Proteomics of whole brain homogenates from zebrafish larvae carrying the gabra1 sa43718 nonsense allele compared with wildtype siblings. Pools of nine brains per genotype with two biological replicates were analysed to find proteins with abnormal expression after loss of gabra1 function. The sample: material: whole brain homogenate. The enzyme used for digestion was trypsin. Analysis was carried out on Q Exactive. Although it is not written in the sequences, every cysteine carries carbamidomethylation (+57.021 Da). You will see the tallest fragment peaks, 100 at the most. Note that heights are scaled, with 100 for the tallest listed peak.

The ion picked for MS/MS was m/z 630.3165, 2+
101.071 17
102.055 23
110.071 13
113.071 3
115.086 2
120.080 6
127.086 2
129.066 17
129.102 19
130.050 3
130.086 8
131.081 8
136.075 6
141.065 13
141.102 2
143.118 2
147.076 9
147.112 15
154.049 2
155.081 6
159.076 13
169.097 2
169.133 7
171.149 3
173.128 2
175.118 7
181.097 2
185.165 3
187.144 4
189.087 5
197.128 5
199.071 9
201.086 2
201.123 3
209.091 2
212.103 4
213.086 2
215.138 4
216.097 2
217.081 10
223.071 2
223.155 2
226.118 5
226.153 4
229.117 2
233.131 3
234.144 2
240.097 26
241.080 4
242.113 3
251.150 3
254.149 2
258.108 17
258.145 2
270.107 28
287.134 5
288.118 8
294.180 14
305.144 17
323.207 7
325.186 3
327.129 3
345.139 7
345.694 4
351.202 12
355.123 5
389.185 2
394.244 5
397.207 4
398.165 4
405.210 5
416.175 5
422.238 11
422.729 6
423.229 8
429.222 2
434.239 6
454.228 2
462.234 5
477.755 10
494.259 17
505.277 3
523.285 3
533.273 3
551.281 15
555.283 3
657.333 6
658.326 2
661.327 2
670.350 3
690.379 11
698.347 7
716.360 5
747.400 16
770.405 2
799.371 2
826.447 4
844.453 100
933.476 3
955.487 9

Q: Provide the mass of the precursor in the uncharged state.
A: Evaluating 2 × (m/z − 1.00728) gives 1258.618 Da.

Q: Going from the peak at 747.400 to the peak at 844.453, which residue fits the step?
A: It works out to 97.053, which fits proline (P) (residue mass 97.053).

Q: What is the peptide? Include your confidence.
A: ASEQPGPVAEFK
Posterior probability: 99%

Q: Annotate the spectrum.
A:
147.112  y1
294.180  y2
494.259  y4
690.379  y6
345.694  y6^2
747.400  y7
844.453  y8
422.729  y8^2
551.281  y10^2
159.076  b2
288.118  b3
416.175  b4
129.102  y1-H2O
130.086  y1-NH3
405.210  y3-H2O
826.447  y8-H2O
955.487  y9-NH3
477.755  y9-H2O^2
141.065  b2-H2O
270.107  b3-H2O
398.165  b4-H2O
131.081  a2
127.086  int(PG-CO)
155.081  int(PG)
169.133  int(PV-CO)
189.087  int(SE-CO)
197.128  int(PV)
199.071  int(SE-H2O)
201.086  int(AE)
217.081  int(SE)
226.118  int(QP)
240.097  int(EQ-H2O)
254.149  int(GPV)
258.108  int(EQ)
325.186  int(GPVA)
327.129  int(SEQ-H2O)
345.139  int(SEQ)
351.202  int(PGPV)
397.207  int(PVAE)
422.238  int(PGPVA)
101.071  imm. Q
102.055  imm. E
120.080  imm. F

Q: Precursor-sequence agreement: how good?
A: The m/z calculates to 630.3170, so the error is -0.7 ppm.